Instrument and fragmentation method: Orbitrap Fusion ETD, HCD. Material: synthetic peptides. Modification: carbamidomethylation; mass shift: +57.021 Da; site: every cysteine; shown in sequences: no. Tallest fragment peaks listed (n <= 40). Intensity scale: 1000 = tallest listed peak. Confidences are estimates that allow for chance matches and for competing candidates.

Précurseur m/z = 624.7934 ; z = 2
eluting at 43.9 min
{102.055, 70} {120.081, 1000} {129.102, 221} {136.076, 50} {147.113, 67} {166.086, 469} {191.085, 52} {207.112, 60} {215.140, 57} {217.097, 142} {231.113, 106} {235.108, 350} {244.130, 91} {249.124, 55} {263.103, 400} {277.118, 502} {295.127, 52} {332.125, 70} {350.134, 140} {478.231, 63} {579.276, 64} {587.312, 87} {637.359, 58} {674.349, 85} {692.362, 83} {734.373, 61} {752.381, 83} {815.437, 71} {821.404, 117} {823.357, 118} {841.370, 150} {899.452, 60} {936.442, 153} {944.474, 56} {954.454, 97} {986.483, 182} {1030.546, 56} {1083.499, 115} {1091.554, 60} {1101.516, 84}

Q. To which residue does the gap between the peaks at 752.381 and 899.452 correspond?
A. The gap is 147.071, which matches phenylalanine (F), residue mass 147.068.

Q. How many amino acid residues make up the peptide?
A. It contains 10 residues.

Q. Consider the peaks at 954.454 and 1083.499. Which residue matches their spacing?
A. Delta = 129.045; match: glutamate (E) (residue mass 129.043).

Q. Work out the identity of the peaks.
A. 166.086 [y1 +F], 295.127 [y2 +E], 637.359 [y5 +KTI], 752.381 [y6 +D], 899.452 [y7 +F], 986.483 [y8 +S], 1101.516 [y9 +D], 263.103 [b2 +FD], 350.134 [b3 +S], 841.370 [b7], 954.454 [b8 +I], 1083.499 [b9 +E], 277.118 [y2-H2O], 734.373 [y6-H2O], 332.125 [b3-H2O], 823.357 [b7-H2O], 936.442 [b8-H2O], 235.108 [a2], 215.140 [int TI], 244.130 [int DK], 478.231 [int SFDK], 102.055 [imm. E], 120.081 [imm. F]

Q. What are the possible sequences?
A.
#1 FDSFDKTIEF (99%)

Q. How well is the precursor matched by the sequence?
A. Theoretical m/z = 624.7928, thus error = +1.0 ppm.